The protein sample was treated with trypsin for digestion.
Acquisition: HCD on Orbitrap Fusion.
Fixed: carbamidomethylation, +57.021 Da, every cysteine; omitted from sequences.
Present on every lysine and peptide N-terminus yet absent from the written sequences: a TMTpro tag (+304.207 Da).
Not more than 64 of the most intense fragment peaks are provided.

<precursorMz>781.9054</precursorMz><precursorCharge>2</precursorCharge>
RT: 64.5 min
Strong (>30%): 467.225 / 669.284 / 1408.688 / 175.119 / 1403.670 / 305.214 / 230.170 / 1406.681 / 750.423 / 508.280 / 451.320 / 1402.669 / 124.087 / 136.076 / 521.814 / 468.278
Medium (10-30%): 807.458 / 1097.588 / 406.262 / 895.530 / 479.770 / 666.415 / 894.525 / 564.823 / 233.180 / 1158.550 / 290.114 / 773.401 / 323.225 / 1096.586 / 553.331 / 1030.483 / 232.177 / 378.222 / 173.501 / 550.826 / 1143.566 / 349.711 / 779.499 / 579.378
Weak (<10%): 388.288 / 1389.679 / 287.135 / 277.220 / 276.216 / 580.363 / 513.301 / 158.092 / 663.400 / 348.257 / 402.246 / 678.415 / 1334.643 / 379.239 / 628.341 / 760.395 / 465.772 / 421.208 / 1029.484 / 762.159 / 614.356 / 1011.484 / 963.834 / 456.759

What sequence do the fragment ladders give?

The precursor sits at m/z 781.9054 with charge 2+, so the neutral mass is 1561.796 Da.

The y series goes from the C-terminus, and its starting value is water plus a proton (19.018):
y1 175.119: +156.101 = R
y3 467.225: +292.106 = possibly E + Y
y5 669.284: +202.059 = possibly A + M, or D + S
Taking the last y ion from MH+ leaves 893.52 = a stretch of undetermined residues

b series from the N-terminal end, starting value H+ (1.007):
b1 406.262: +405.255 = T with the terminal +304.21
b2 553.331: +147.069 = F
b3 666.415: +113.084 = L/I
b4 779.499: +113.084 = L/I
b5 894.525: +115.026 = D
b7 1096.586: +202.061 = possibly A + M, or D + S
Last b -> MH+ - H2O (whole peptide): 448.21 = a stretch of undetermined residues

These singly charged ions give only part of the sequence: TFLLD[202.061][292.106]R. Mass does not tell L from I, so L stands for either.

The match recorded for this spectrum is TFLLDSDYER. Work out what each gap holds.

SD weighs 202.059, for the gap of 202.061.
YE weighs 292.106, for the gap of 292.106.
The peptide's calculated mass is 1561.795 Da.

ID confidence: 99%
Annotated peaks: y3 467.225 | y5 669.284 | y1 175.119 | tag ion 305.214 | immonium Y 136.076 | b1 406.262 | b3 666.415 | b5 894.525 | b7 1096.586 | b2 553.331 | b4 779.499 | y2-NH3 287.135 | y1-NH3 158.092